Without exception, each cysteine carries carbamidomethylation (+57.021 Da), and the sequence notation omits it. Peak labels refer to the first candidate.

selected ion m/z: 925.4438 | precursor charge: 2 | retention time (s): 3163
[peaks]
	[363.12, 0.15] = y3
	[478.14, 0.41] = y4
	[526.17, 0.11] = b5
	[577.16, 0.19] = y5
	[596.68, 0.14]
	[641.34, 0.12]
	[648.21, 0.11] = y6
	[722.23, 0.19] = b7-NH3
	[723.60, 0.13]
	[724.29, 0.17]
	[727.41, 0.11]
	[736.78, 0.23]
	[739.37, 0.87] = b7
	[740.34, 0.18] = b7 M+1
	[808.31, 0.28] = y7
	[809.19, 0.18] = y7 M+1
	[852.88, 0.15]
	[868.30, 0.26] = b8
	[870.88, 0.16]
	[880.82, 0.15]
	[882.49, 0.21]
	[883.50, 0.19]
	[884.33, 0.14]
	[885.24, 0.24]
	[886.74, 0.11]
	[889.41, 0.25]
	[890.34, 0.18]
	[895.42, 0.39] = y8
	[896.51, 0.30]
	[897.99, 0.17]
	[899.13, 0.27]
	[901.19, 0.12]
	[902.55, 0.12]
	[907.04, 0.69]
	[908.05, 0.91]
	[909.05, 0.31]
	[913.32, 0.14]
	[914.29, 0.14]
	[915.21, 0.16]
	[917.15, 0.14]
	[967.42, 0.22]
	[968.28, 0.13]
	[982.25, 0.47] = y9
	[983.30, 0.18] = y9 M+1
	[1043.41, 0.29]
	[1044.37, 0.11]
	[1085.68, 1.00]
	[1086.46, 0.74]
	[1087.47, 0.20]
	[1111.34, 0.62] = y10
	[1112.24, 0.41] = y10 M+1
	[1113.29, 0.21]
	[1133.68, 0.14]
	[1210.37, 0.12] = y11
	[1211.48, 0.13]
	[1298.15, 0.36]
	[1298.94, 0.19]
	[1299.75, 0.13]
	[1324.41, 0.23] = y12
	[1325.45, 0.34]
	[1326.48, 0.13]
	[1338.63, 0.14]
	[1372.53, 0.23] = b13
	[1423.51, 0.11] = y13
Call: IAEIVNVESSCAVDGMR
Match confidence: 99%
PTMs: only the fixed ones
Precursor mass error: +1.1 ppm
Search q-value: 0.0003
Residues the ladder does not order: I1-I4, G15-R17

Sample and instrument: Untargeted LC-MS runs of samples labelled Opuntia (prickly pear cactus), in two groups coded E and EndoR that were acquired on different occasions. Digestion protease: trypsin. Fragmentation was carried out by CID. Fragment m/z values are accurate only to about 0.5.